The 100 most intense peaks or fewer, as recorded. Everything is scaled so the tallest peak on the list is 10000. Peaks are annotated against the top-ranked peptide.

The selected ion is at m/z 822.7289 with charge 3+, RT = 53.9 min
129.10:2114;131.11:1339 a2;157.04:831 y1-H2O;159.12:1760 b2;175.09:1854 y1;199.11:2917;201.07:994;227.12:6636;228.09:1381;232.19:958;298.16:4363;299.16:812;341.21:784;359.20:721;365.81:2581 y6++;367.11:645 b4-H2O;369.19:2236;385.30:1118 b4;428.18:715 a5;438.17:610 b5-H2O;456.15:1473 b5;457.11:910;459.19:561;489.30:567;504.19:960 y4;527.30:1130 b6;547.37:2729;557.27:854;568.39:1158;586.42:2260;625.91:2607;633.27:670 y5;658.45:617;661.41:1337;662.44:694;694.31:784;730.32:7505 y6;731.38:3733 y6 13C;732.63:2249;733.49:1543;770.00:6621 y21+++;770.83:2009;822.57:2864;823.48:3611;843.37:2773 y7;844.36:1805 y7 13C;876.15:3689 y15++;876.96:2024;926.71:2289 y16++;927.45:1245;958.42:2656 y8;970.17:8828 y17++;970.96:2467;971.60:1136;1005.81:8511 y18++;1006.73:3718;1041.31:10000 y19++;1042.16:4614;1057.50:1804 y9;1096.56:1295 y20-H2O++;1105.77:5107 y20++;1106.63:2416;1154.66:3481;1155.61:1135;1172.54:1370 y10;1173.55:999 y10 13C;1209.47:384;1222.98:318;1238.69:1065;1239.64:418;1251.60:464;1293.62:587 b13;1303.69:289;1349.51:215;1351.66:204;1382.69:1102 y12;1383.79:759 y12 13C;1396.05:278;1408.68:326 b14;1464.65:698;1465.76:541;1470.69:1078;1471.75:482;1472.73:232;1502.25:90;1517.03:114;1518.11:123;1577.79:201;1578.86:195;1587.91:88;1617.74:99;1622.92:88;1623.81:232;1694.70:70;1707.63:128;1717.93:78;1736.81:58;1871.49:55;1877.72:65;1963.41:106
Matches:
1. ASPEAASTPRDPIDVDLPEEAER with an M+1 precursor 85%
Modified residues: none
Chemical formula: C103H165N29O41
Theoretical neutral mass: 2464.1718 Da
Share of listed intensity explained: 52%
Bonds covered: 16 of 22
Source protein: Protein PML (PML, P29590)
Neutral mass: 2465.165 Da (M+1 peak)
Residues the ladder does not order: A1-S2, P9-D11, P12-I13, E20-E22

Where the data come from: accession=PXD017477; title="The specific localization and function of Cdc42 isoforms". The origin of the sample is Homo sapiens. The sample: strain: HEK; material: cell lysate; extract: GFP-Trap immunoprecipitation, on-bead trypsin/LysC digest; time: 2 days after transfection. Enzymatic digestion was performed using trypsin. Recorded with HCD fragmentation (instrument: Orbitrap Fusion). Low-resolution MS/MS; allow 0.5 m/z on fragment masses.